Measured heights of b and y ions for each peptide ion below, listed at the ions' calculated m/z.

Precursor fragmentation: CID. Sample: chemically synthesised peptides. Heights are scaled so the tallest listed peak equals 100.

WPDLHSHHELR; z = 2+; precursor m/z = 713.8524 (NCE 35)
284.139;6 = b2
288.203;53 = y2
399.166;18 = b3
417.246;15 = y3
437.204;3 = b7^2+
458.231;21 = y7^2+
505.733;15 = b8^2+
512.250;12 = b4
514.773;65 = y8^2+
554.305;41 = y4
570.255;3 = b9^2+
572.286;97 = y9^2+
620.813;100 = y10^2+
626.797;6 = b10^2+
649.309;41 = b5
691.363;53 = y5
736.341;6 = b6
778.395;76 = y6
873.400;12 = b7
915.454;56 = y7
1010.459;12 = b8
1028.538;38 = y8
1139.502;32 = b9
1143.565;21 = y9
1240.618;3 = y10
1252.586;9 = b10

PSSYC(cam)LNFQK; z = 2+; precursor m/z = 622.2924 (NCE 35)
185.092;6 = b2
272.124;6 = b3
275.171;5 = y2
405.202;6 = y6^2+
422.240;21 = y3
435.187;13 = b4
486.734;5 = y7^2+
530.250;11 = y8^2+
536.283;49 = y4
573.766;13 = y9^2+
595.218;27 = b5
649.367;29 = y5
708.302;19 = b6
809.397;100 = y6
822.345;17 = b7
969.413;8 = b8
972.461;35 = y7
1059.493;73 = y8
1097.472;17 = b9
1146.525;38 = y9

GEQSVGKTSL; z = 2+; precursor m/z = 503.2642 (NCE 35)
187.071;27 = b2
219.134;32 = y2
302.687;15 = y6^2+
315.130;37 = b3
320.182;35 = y3
343.677;2 = b7^2+
394.201;3 = b8^2+
402.162;30 = b4
410.232;100 = y8^2+
437.717;38 = b9^2+
448.277;33 = y4
474.753;3 = y9^2+
558.252;12 = b6
604.366;47 = y6
686.347;30 = b7
691.398;92 = y7
787.394;55 = b8
819.457;13 = y8
874.427;68 = b9

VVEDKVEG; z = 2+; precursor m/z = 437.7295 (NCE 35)
199.144;34 = b2
205.082;2 = y2
328.187;3 = b3
388.195;4 = y7^2+
400.213;19 = b7^2+
547.272;10 = y5
571.309;1 = b5
670.377;5 = b6
676.315;100 = y6
775.383;5 = y7
799.420;2 = b7

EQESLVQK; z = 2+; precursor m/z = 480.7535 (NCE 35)
147.113;16 = y1
258.108;32 = b2
275.171;84 = y2
352.203;8 = y6^2+
374.240;100 = y3
416.232;4 = y7^2+
487.324;24 = y4
574.356;60 = y5
587.267;4 = b5
686.336;12 = b6
703.398;40 = y6
814.394;8 = b7

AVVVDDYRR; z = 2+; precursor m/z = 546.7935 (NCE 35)
171.113;25 = b2
175.119;28 = y1
270.181;46 = b3
305.159;61 = y4^2+
331.220;3 = y2
362.672;8 = y5^2+
369.250;9 = b4
412.206;27 = y6^2+
459.738;1 = b8^2+
461.741;67 = y7^2+
484.277;12 = b5
494.283;100 = y3
511.275;13 = y8^2+
599.304;17 = b6
609.310;56 = y4
724.337;18 = y5
762.367;2 = b7
823.406;13 = y6
918.468;37 = b8
922.474;8 = y7

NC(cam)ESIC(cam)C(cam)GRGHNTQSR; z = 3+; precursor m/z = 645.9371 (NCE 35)
275.081;11 = b2
404.123;6 = b3
478.244;2 = y8^2+
491.257;4 = y4
506.755;7 = y9^2+
569.215;4 = b9^2+
586.771;9 = y10^2+
597.726;3 = b10^2+
604.240;9 = b5
605.300;7 = y5
666.256;2 = b11^2+
666.786;40 = y11^2+
723.328;23 = y12^2+
766.844;68 = y13^2+
773.801;1 = b13^2+
799.381;3 = y7
831.365;100 = y14^2+
911.380;4 = y15^2+

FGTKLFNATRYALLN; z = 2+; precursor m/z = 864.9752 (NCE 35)
434.240;1 = b4
547.324;4 = b5
650.346;2 = b11^2+
685.864;14 = b12^2+
694.392;4 = b6
712.406;3 = y12^2+
742.406;56 = b13^2+
749.430;3 = y6
762.930;1 = y13^2+
791.441;2 = y14^2+
798.948;100 = b14^2+
808.435;3 = b7
850.478;3 = y7
879.472;2 = b8
921.515;3 = y8
980.520;2 = b9
1035.558;6 = y9
1136.621;6 = b10
1182.627;11 = y10
1295.711;5 = y11
1299.684;3 = b11
1370.722;5 = b12
1483.806;3 = b13